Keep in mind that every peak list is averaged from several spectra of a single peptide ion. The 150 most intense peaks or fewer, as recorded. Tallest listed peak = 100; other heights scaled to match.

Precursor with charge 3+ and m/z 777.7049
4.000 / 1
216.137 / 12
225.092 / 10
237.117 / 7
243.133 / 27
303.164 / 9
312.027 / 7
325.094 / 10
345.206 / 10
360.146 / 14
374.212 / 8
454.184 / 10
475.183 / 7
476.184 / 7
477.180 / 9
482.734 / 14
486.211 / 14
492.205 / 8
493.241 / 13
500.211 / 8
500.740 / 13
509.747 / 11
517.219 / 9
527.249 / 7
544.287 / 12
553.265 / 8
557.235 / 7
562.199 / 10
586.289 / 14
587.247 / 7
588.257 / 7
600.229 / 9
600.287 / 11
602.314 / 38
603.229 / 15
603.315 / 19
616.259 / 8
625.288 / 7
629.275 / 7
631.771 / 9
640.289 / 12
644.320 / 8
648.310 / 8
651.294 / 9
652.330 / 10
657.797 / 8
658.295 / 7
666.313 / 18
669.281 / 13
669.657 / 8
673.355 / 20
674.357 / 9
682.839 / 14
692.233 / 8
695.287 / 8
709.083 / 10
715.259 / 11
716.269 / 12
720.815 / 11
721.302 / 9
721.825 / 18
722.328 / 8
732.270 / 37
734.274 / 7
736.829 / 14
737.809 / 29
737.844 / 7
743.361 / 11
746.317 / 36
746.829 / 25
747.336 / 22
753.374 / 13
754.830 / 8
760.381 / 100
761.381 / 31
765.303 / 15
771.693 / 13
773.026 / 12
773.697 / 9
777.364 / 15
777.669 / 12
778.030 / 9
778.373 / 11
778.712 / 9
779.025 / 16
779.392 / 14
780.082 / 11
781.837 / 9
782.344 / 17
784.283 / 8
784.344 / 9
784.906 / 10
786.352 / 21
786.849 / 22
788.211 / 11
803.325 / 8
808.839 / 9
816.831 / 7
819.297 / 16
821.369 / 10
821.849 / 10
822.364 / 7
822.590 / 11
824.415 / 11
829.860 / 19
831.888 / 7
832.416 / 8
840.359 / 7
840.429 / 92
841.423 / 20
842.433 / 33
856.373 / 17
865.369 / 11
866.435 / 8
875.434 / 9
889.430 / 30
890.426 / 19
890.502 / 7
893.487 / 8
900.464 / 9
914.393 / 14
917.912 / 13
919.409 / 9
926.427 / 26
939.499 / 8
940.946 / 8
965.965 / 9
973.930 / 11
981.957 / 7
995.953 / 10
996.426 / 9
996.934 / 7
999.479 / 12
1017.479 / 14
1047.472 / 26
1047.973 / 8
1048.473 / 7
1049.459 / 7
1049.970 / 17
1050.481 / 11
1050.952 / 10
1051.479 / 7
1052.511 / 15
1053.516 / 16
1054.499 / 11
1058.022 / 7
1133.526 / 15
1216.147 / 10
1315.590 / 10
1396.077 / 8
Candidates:
#1 IVQHSGFAPDFDQESADLAAGR	0.90
Formula: C101H151N29O35; Calculated mass: 2330.0927 Da; Bonds covered: 12 of 21
Labelled peaks: {"303.16": "y3+ +AGR", "374.21": "y4+ +A", "602.31": "y6+ +DL", "673.36": "y7+ +A", "760.38": "y8+ +S", "889.43": "y9+ +E", "1017.48": "y10+ +Q", "640.29": "y12++ +FD", "746.32": "y14++ +PD", "781.84": "y15++ +A", "995.95": "y19++", "840.43": "b8+", "1052.51": "b10+ +PD", "600.29": "b11++ +F", "657.80": "b12++ +D", "721.83": "b13++ +Q", "786.35": "b14++ +E", "829.86": "b15++ +S", "865.37": "b16++ +A", "743.36": "y8-NH3+", "999.48": "y10-H2O+", "500.74": "y10-NH3++", "631.77": "y12-NH3++", "737.81": "y14-NH3++", "1050.95": "y20-H2O++", "821.37": "b15-NH3++", "856.37": "b16-H2O++", "914.39": "b17-NH3++", "771.69": "p-H2O+++", "225.09": "internal HS", "360.15": "internal PDF", "603.23": "internal PDFDQ", "732.27": "internal PDFDQE", "603.32": "y6+ 13C", "658.30": "b12++ 13C", "674.36": "y7+ 13C", "722.33": "b13++ 13C", "746.83": "y14++ 13C", "747.34": "y14++ 13C2", "761.38": "y8+ 13C", "786.85": "b14++ 13C", "841.42": "b8+ 13C", "890.43": "y9+ 13C", "1053.52": "b10+ 13C"}

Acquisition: The sample was prepared from Zea mays. For these spectra the fragmentation method was CID.